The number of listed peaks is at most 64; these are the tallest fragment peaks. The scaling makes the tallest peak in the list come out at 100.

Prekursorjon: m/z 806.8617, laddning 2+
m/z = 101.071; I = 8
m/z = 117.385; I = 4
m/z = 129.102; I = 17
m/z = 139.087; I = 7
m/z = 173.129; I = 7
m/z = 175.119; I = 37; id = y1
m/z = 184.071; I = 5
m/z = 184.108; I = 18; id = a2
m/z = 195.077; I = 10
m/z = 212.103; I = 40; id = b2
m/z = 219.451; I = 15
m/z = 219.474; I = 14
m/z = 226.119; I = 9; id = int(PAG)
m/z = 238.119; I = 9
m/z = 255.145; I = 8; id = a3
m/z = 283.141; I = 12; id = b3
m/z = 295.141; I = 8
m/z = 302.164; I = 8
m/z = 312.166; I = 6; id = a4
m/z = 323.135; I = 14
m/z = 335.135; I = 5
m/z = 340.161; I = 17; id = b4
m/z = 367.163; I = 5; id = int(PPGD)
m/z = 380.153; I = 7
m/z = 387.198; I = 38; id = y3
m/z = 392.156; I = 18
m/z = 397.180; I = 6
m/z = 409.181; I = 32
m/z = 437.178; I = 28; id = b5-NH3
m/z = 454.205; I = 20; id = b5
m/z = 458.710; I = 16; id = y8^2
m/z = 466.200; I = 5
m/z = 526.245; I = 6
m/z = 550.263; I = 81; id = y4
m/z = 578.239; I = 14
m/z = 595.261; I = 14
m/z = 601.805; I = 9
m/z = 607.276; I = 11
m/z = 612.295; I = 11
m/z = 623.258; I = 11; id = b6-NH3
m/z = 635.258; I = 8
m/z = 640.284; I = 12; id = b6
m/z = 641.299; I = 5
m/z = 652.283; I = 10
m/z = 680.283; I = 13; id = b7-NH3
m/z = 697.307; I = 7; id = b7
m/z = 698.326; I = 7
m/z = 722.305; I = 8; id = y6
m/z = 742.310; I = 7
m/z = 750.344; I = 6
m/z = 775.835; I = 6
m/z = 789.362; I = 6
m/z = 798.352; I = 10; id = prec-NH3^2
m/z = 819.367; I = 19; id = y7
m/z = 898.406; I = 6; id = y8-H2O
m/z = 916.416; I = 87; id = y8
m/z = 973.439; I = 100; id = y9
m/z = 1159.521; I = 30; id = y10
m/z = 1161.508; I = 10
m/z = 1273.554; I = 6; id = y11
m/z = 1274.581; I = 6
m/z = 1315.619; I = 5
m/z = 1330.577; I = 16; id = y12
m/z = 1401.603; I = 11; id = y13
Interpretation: [Carbamidomethyl]-GPAGNWGPPGDYPDR - 35%

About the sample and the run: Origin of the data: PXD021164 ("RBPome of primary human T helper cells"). The sample derives from Homo sapiens. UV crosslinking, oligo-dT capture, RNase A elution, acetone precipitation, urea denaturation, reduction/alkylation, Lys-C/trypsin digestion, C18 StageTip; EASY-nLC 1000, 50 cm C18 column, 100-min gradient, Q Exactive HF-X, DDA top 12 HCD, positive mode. Sample details: material: CD4+ T helper cells (TH0 culture); treatment: UV crosslinking; extract: oligo-dT RNA interactome capture eluate, RNase treated. The digest was prepared with trypsin. The fragments were produced by HCD.